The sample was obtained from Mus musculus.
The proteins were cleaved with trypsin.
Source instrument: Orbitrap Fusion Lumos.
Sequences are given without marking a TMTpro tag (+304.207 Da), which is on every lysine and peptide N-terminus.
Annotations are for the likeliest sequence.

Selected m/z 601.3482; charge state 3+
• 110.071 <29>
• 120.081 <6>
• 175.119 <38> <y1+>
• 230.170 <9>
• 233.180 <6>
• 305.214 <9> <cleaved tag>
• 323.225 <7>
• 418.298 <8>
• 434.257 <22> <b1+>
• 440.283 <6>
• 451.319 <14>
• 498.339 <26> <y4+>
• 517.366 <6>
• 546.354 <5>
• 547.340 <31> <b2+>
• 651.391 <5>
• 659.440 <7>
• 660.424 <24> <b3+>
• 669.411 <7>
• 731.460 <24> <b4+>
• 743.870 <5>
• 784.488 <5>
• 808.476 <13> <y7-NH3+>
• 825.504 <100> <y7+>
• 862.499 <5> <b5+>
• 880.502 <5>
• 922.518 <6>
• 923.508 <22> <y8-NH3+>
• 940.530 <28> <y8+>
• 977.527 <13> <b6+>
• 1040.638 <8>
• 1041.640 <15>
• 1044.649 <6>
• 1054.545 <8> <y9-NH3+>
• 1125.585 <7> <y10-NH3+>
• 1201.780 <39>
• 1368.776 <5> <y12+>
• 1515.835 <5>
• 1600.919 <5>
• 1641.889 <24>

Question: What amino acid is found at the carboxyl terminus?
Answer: The residue is arginine (R).

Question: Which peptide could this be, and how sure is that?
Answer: EILAMN(+0.98)GNRPILR
Certainty: high, 99%
Also possible: none